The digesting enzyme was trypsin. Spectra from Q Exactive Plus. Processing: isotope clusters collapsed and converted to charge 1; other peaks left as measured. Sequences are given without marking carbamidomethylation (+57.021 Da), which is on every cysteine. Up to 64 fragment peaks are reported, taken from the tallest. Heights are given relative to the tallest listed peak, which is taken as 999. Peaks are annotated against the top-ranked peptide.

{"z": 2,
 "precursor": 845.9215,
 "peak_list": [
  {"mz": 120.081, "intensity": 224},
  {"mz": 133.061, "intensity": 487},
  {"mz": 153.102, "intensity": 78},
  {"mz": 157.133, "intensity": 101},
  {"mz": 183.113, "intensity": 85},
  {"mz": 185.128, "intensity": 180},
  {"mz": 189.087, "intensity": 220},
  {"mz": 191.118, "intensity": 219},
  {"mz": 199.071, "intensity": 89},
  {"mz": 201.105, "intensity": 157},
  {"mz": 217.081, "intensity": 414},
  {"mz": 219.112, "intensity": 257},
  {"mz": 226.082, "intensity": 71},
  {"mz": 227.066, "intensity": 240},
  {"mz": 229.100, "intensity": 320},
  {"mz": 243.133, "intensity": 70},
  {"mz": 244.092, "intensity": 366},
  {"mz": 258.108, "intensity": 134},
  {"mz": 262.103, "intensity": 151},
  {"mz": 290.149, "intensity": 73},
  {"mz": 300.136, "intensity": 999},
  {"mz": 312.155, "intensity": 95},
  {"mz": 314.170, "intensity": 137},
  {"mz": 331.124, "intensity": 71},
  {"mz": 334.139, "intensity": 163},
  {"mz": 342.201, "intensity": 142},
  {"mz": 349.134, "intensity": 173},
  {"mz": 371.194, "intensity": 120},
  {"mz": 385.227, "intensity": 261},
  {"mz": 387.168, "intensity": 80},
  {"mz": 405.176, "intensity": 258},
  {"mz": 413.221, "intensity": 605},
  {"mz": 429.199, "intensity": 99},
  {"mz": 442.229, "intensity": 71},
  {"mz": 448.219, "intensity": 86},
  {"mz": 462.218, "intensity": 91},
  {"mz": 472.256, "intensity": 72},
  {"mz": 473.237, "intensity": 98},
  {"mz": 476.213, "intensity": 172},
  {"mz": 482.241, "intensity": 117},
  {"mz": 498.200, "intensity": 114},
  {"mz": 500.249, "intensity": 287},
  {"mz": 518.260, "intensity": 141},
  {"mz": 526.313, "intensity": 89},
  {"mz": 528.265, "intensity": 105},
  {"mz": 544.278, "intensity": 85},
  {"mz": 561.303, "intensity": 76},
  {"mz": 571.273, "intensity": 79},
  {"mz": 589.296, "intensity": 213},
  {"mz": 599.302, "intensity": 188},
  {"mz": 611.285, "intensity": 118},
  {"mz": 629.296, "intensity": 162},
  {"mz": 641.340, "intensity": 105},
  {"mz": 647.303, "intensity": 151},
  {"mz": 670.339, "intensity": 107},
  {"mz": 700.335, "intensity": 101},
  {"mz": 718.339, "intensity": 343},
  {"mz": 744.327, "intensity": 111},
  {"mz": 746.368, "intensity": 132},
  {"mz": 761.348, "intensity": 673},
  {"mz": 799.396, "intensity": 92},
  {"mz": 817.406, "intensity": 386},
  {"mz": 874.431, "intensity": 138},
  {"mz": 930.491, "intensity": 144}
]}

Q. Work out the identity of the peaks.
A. y(1) = 133.061, y(2) = 262.103, y(3) = 349.134, y(4) = 462.218, y(7) = 761.348, y(8) = 874.431, b(2) = 219.112, b(3) = 290.149, b(4) = 405.176, b(5) = 476.213, b(6) = 589.296, b(7) = 718.339, b(8) = 817.406, b(9) = 930.491, y(2)-H2O = 244.092, y(3)-H2O = 331.124, y(7)-NH3 = 744.327, b(4)-H2O = 387.168, b(7)-H2O = 700.335, b(8)-H2O = 799.396, a(2) = 191.118, a(5) = 448.219, a(6) = 561.303, AL-CO internal = 157.133, AL internal = 185.128, SE-CO internal = 189.087, SE-H2O internal = 199.071, PM-CO internal = 201.105, SE internal = 217.081, PM internal = 229.100, LE internal = 243.133, ADA internal = 258.108, PMA internal = 300.136, ALE internal = 314.170, FAD internal = 334.139, LEV internal = 342.201, ADAL internal = 371.194, IPMA internal = 413.221, DALE internal = 429.199, PMALSE internal = 629.296, Imm-F = 120.081

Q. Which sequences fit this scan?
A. AFADALEVIPMALSEN
Confidence: firm

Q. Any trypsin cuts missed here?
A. There are none.